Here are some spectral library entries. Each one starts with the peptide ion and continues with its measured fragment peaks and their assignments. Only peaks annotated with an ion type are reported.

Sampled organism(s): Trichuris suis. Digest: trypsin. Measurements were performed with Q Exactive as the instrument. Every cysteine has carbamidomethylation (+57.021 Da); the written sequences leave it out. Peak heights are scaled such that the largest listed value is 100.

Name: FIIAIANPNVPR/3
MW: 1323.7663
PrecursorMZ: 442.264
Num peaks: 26
120.0811 99 F immonium
157.1338 20 int(IA-CO)
175.1190 16 y(1)
185.1287 30 int(IA)
186.0870 7 int(AN)
212.1031 25 int(NP)
233.1649 71 a(2)
255.1454 19 y(2)-NH3
261.1594 32 b(2)
272.1718 40 y(2)
283.1570 9 y(5)-NH3^2+
291.6715 41 y(5)^2+
298.2126 14 int(IIA)
311.1728 9 int(PNV)
371.2406 22 y(3)
374.2445 19 b(3)
417.2863 7 a(4)
445.2808 23 b(4)
468.2564 11 y(4)-NH3
485.2829 37 y(4)
565.3116 8 y(5)-NH3
582.3363 100 y(5)
696.3799 10 y(6)
767.4186 19 y(7)
880.4962 6 y(8)
951.5363 5 y(9)
Estimated probability: 99%

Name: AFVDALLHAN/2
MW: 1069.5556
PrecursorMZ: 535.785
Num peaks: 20
86.0970 100 L/I immonium
110.0716 39 H immonium
120.0811 95 F immonium
187.0721 6 y(2)-NH3
191.1179 98 a(2)
209.1037 19 int(HA)
215.1031 8 int(VD)
219.1131 57 b(2)
251.1495 13 int(LH)
286.1410 8 int(VDA)
300.1555 15 int(DAL)
322.1865 6 int(LHA)
341.1566 42 y(3)
435.2724 6 int(ALLH)
454.2423 10 y(4)
550.3030 12 y(5)-NH3
621.3338 12 y(6)-NH3
638.3598 11 y(6)
753.3879 16 y(7)
852.4559 9 y(8)
Estimated probability: 99%

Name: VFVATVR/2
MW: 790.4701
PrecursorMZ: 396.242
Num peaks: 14
72.0814 100 V immonium
74.0607 5 T immonium
120.0811 97 F immonium
158.0923 5 y(1)-NH3
173.1286 9 int(TV-CO)
175.1189 29 y(1)
201.1238 7 int(TV)
219.1492 61 a(2)
247.1444 24 b(2)
257.1608 5 y(2)-NH3
375.2348 10 y(3)
446.2721 32 y(4)
545.3405 45 y(5)
692.4127 6 y(6)
Estimated probability: 98%

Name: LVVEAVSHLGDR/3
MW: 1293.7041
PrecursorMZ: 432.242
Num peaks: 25
102.0554 9 E immonium
110.0715 17 H immonium
173.0921 17 int(EA-CO)
175.1190 40 y(1)
185.1650 100 a(2)
201.0886 11 int(EA)
201.1235 36 int(VE-CO)
213.1598 29 b(2)
225.0987 10 int(SH)
229.1183 45 int(VE)
299.1592 12 y(5)^2+
300.1552 33 int(VEA)
342.6748 20 y(6)^2+
347.1673 23 y(3)
392.2086 9 y(7)^2+
427.7278 13 y(8)^2+
460.2517 27 y(4)
483.2437 17 y(9)-H2O^2+
492.2496 9 y(9)^2+
541.7827 7 y(10)^2+
597.3112 20 y(5)
684.3420 73 y(6)
783.4062 20 y(7)
854.4478 37 y(8)
983.4894 21 y(9)
Estimated probability: 99%